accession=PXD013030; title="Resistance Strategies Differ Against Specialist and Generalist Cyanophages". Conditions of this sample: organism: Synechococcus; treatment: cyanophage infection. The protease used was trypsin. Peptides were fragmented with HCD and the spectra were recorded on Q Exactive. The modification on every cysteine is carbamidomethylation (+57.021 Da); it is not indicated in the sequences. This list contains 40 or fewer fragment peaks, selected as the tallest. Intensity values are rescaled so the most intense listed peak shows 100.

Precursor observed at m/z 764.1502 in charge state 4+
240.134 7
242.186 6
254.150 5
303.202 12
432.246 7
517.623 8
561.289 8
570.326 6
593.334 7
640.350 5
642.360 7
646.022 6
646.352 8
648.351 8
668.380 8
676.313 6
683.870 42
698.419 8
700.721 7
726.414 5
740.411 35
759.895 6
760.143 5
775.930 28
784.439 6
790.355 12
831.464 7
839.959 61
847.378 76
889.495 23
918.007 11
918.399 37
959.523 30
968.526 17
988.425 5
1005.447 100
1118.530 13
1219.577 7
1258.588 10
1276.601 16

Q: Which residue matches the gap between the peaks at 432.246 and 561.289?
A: The observed gap, 129.043, agrees with the residue mass of glutamate (E), 129.043.

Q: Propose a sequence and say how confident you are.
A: IKEQAKPIADSNAIAQVGTISAGNDEEVGK [confident]

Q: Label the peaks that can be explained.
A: y3 at 303.20, y4 at 432.25, y5 at 561.29, y6 at 676.31, y7 at 790.36, y8 at 847.38, y10 at 1005.45, y11 at 1118.53, y12 at 1219.58, y13 at 1276.60, b2 at 242.19, b5 at 570.33, b6 at 698.42, b12 2+ at 648.35, b13 2+ at 683.87, b14 2+ at 740.41, b15 2+ at 775.93, b15 3+ at 517.62, b16 2+ at 839.96, b17 2+ at 889.50, b17 3+ at 593.33, b18 2+ at 918.01, b19 2+ at 968.53, b19 3+ at 646.02, y10-NH3 at 988.43, y13-H2O at 1258.59, b19-H2O 2+ at 959.52, p-NH3 4+ at 759.90, b19 3+ iso1 at 646.35, p-NH3 4+ iso1 at 760.14